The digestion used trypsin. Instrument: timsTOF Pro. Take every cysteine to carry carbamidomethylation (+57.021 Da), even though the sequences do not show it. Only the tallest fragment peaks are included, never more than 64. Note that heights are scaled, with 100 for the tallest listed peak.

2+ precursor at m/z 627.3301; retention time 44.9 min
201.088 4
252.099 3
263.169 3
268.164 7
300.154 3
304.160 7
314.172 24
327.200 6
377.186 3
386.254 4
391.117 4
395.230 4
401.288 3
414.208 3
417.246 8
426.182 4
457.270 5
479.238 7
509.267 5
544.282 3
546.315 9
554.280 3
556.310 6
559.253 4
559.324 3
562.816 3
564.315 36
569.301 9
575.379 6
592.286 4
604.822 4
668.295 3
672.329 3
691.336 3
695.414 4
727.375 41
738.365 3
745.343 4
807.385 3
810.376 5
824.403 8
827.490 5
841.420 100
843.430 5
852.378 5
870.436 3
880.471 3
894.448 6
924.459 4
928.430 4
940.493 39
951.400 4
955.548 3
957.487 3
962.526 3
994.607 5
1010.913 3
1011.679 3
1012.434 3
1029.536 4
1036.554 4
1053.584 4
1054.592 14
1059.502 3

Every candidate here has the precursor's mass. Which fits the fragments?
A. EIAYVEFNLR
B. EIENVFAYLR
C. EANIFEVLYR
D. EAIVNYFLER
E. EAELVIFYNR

D, sequence EAIVNYFLER.

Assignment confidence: secure
Ion assignments: 304.160: y2 | 417.246: y3 | 564.315: y4 | 727.375: y5 | 841.420: y6 | 940.493: y7 | 1053.584: y8 | 562.816: y9 2+ | 201.088: b2 | 314.172: b3 | 824.403: y6-NH3 | 1036.554: y8-NH3 | 395.230: b4-H2O | 509.267: b5-H2O | 672.329: b6-H2O | 377.186: int(VNY)